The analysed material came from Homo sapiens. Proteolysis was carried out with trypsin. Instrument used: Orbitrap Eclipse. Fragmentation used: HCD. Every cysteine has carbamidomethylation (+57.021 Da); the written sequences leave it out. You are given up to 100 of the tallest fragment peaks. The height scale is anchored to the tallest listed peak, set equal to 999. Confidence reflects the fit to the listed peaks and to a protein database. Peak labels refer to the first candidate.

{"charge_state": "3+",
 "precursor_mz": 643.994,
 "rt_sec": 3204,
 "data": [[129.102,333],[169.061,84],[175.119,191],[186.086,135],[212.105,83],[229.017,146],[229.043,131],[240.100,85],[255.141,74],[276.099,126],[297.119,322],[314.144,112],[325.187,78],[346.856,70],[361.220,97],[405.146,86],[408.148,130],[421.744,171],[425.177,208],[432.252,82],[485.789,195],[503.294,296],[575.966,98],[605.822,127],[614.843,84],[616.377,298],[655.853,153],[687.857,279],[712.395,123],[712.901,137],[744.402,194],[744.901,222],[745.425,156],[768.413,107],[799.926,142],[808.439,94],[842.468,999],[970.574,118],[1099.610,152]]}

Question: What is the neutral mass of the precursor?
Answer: Neutral mass: 1928.960 Da; formula: (m/z − 1.00728) × 3.

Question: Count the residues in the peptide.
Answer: 17 amino acid residues.

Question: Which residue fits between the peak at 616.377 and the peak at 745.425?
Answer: Measured gap 129.048 versus residue mass 129.043: a match to glutamate (E).

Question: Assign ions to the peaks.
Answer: {"y1 +R": 175.119, "y3 +SV": 361.220, "y4 +A": 432.252, "y5 +A": 503.294, "y6 +L": 616.377, "y7 +E": 745.425, "y8 +P": 842.468, "y8++": 421.744, "y9 +K": 970.574, "y9++": 485.789, "y10 +E": 1099.610, "y12++ +M[Oxidation]Q": 687.857, "y13++ +L": 744.402, "y14++ +Q": 808.439, "y11-NH3++": 605.822, "y12-CH4SO++": 655.853, "y14-NH3++": 799.926, "b2-H2O": 169.061, "b3-H2O": 297.119, "b4-H2O": 425.177, "GQ internal": 186.086, "M[Oxidation]Q internal": 276.099, "GQQ internal": 314.144, "M[Oxidation]QE internal": 405.146, "y13++ 13C": 744.901}

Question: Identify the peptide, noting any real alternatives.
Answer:
1) EGQQLM[Oxidation]QEKPELAASVR | 0.99

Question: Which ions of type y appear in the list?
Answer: y1, y3, y4, y5, y6, y7, y8, y9, y10, y12, y13 and y14.

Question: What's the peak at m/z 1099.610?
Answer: That peak, m/z 1099.610, is y10: the last 10 residues (EKPELAASVR), charge 1+.